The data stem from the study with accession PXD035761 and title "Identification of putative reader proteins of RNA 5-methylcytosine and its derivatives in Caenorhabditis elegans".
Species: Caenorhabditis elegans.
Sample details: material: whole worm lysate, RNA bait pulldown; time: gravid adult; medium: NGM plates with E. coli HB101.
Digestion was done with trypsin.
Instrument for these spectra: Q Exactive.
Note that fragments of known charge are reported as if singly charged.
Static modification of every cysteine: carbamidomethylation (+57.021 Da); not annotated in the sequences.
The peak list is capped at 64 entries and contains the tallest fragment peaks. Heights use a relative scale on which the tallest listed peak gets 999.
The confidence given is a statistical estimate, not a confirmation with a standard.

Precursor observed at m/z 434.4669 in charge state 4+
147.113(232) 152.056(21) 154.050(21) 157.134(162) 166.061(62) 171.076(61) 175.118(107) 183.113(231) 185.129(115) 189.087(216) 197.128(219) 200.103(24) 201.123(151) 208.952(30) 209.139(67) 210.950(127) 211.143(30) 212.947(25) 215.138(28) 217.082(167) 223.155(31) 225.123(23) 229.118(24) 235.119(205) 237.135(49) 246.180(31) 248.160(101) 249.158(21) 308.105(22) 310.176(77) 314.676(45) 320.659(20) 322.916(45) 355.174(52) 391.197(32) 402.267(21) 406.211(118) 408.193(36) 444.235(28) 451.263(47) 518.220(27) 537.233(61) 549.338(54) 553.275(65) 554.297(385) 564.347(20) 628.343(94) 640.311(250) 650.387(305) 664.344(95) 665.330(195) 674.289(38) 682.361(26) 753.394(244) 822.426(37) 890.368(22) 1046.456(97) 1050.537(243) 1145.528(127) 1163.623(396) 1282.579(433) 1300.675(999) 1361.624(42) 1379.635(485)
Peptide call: ELLPHVGVSEHCETK, probability 0.99
Chemical formula: C74H119N21O25S
Calculated mass: 1733.8407 Da
Bond coverage: 9 of 14
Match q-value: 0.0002
Protein: DNA-directed RNA polymerase II subunit RPB2 (rpb-2, Q10578)
Residues: 352-366
Stretches of unproven order: E1-L3, G7-V8, S9-E10, C12-E13
Peaks accounted for: 147.11 is y1 | 248.16 is y2 | 537.23 is y4 | 674.29 is y5 | 890.37 is y7 | 1046.46 is y9 | 1145.53 is y10 | 1282.58 is y11 | 1379.64 is y12 | 1361.62 is y12-H2O | 225.12 is b2-H2O | 215.14 is a2